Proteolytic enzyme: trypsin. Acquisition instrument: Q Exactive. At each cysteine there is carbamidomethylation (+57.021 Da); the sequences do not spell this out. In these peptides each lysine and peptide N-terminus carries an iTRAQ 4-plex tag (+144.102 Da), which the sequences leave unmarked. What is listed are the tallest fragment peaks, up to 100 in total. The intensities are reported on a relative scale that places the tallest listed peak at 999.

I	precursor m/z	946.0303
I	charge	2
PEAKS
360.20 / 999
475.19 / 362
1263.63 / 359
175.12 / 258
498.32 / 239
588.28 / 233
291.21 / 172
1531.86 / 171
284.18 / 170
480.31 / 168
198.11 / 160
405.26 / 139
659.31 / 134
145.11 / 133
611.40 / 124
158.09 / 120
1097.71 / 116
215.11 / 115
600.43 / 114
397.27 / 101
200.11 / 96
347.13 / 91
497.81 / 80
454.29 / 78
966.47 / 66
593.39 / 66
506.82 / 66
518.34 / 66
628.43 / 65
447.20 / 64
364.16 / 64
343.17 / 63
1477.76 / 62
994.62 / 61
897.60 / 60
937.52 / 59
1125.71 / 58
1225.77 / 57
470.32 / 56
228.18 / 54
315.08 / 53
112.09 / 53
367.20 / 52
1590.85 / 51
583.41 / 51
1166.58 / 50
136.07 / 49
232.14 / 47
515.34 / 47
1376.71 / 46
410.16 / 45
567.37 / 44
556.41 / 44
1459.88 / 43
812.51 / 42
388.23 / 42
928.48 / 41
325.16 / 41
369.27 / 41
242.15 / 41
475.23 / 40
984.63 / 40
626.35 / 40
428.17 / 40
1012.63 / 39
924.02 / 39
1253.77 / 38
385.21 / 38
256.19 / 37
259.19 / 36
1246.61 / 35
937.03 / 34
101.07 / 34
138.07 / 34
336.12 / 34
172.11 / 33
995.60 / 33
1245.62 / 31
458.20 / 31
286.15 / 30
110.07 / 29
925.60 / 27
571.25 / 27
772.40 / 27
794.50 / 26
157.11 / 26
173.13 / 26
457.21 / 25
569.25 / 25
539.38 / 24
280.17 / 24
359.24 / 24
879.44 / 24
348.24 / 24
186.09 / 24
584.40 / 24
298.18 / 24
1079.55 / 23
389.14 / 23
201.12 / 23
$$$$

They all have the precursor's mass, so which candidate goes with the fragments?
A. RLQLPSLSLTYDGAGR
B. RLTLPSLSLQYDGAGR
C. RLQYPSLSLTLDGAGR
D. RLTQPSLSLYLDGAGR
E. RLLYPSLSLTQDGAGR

RLTLPSLSLQYDGAGR, labeled B. b and y ions matched to peaks: 8 for A, 21 for B, 7 for C, 9 for D and 7 for E.

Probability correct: 0.99
What each peak is:
mz,ion
175.12,y(1)
232.14,y(2)
360.20,y(4)
475.23,y(5)
879.44,y(8)
966.47,y(9)
1079.55,y(10)
1166.58,y(11)
1263.63,y(12)
1376.71,y(13)
1477.76,y(14)
1590.85,y(15)
515.34,b(3)
628.43,b(4)
812.51,b(6)
925.60,b(7)
1012.63,b(8)
506.82,b(8) 2+
1125.71,b(9)
1253.77,b(10)
1531.86,b(12)
157.11,y(1)-H2O
158.09,y(1)-NH3
215.11,y(2)-NH3
286.15,y(3)-NH3
343.17,y(4)-NH3
457.21,y(5)-H2O
458.20,y(5)-NH3
1245.62,y(12)-H2O
1246.61,y(12)-NH3
397.27,b(2)-NH3
498.32,b(3)-NH3
611.40,b(4)-NH3
794.50,b(6)-H2O
994.62,b(8)-H2O
995.60,b(8)-NH3
497.81,b(8)-H2O 2+
600.43,a(4)
897.60,a(7)
984.63,a(8)
1097.71,a(9)
1225.77,a(10)
937.03,p-H2O 2+
937.52,p-NH3 2+
173.13,internal SL-CO
186.09,internal GAG
201.12,internal SL
242.15,internal LQ
280.17,internal LPS-H2O
298.18,internal LPS
336.12,internal YDG
385.21,internal PSLS
626.35,internal PSLSLQ
101.07,immonium Q
112.09,immonium R-NH3
136.07,immonium Y
145.11,cleaved tag